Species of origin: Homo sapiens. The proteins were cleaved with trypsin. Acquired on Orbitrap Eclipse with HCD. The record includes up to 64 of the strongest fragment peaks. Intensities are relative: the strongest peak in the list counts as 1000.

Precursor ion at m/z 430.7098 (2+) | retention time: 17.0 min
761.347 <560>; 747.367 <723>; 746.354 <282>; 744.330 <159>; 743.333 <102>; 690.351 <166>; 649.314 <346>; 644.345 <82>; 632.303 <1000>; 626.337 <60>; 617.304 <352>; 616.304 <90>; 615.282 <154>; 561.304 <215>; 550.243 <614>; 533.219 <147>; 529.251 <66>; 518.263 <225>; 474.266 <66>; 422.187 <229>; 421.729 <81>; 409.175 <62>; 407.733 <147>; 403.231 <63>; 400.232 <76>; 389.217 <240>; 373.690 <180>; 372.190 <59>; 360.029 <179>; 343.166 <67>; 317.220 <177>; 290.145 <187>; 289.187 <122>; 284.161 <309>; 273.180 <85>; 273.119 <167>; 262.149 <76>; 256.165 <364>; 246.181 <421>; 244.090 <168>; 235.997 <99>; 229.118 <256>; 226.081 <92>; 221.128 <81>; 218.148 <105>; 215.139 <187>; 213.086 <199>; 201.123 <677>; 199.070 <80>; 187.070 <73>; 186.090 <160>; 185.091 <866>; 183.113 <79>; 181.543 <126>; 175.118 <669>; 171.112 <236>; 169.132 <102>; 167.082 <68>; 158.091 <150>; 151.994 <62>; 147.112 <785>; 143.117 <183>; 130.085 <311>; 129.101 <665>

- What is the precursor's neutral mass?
  Neutral mass = 2 × (m/z − 1.00728) = 859.405 Da.

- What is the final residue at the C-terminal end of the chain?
  Arginine, written R.

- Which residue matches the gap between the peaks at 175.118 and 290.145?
  Observed difference: 115.027. Matching residue: aspartate (D). Residue mass: 115.027.

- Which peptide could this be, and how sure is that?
  VENEVDR
ID confidence: very high
Competing matches: none in contention

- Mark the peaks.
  {"y1-NH3+": 158.091, "y1+": 175.118, "a2+": 201.123, "b2+": 229.118, "y2-NH3+": 273.119, "y2+": 290.145, "b3+": 343.166, "y3-NH3+": 372.190, "y3+": 389.217, "y4+": 518.263, "y5-NH3+": 615.282, "y5+": 632.303, "y6-H2O+": 743.333, "y6-NH3+": 744.330, "y6+": 761.347}
Probably co-isolated: LGESANAAK, charge 2, m/z 430.73; its peaks: y1+ 147.112, b2+ 171.112, y3+ 289.187, y4+ 403.231, y5+ 474.266, y6+ 561.304, y8+ 747.367